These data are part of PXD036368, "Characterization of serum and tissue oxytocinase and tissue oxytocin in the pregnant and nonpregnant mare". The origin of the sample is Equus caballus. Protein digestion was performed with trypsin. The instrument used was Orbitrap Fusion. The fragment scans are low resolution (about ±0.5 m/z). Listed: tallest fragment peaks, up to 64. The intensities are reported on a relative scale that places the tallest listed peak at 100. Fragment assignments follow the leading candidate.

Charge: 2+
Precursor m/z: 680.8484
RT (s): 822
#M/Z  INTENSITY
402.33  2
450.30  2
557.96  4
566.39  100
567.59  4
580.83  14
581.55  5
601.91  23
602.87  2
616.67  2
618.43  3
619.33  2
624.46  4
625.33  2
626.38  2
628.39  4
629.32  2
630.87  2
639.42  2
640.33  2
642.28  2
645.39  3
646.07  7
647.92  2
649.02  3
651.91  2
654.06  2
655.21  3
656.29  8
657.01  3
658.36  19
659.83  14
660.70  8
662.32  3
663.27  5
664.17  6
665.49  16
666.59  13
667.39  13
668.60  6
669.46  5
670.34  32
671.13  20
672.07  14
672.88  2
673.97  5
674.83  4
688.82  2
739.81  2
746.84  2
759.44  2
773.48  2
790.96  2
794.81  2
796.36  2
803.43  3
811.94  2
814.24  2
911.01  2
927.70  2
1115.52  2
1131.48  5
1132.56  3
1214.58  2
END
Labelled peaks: 803.43 (y_8); 1131.48 (y_11); 566.39 (y_11^2); 557.96 (b_6); 1115.52 (b_12); 654.06 (b_7-H2O); 601.91 (y_12^2 or y_6); 1132.56 (y_11+i)
Candidate: SAAPC[Carbamidomethyl]ANSTVGVVK - confident
Mods: carbamidomethylation on C5 | Intensity explained: 33% | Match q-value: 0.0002 | Precursor neutral mass: 1359.682 Da | Residues the ladder does not order: S1-A3, P4-A6, N7-V12, V13-K14